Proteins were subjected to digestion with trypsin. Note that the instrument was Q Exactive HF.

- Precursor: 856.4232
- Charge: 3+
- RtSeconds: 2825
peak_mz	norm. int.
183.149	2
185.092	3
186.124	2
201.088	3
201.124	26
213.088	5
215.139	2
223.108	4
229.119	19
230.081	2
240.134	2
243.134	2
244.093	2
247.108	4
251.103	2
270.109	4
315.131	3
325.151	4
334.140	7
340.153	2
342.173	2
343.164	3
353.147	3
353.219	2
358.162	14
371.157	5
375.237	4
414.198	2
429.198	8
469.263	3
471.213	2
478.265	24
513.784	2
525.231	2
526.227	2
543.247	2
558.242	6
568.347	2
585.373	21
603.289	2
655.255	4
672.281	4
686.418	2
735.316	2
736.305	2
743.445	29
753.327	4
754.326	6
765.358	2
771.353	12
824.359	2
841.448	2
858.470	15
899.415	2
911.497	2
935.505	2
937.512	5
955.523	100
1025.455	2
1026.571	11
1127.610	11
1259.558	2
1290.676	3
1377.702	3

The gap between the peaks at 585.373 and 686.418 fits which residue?
A difference of 101.045 is observed; it matches threonine (T), residue mass 101.048.

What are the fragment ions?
{"375.237": "y(3) +SLR", "585.373": "y(5) +PI", "686.418": "y(6) +T", "743.445": "y(7) +G", "858.470": "y(8) +D", "955.523": "y(9) +P", "478.265": "y(9) 2+", "1026.571": "y(10) +A", "513.784": "y(10) 2+", "1127.610": "y(11) +T", "1290.676": "y(12) +Y", "1377.702": "y(13) +S", "229.119": "b(2) +DL", "358.162": "b(3) +E", "429.198": "b(4) +A", "558.242": "b(5) +E", "672.281": "b(6) +N", "771.353": "b(7) +V", "899.415": "b(8) +Q", "568.347": "y(5)-NH3", "841.448": "y(8)-NH3", "937.512": "y(9)-H2O", "469.263": "y(9)-H2O 2+", "340.153": "b(3)-H2O", "655.255": "b(6)-NH3", "754.326": "b(7)-NH3", "1025.455": "b(10)-H2O", "1259.558": "b(12)-H2O", "201.124": "a(2)", "185.092": "internal-PD-CO", "201.088": "internal-EA", "213.088": "internal-PD", "215.139": "internal-LE-CO", "223.108": "internal-SY-CO", "243.134": "internal-LE", "244.093": "internal-EN", "251.103": "internal-SY", "270.109": "internal-PDG", "315.131": "internal-AEN", "325.151": "internal-ENV-H2O", "343.164": "internal-ENV", "371.157": "internal-PDGT", "414.198": "internal-AENV"}

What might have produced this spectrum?
DLEAENVQGSFSYTAPDGTPISLR (confidence 99%)

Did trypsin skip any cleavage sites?
None.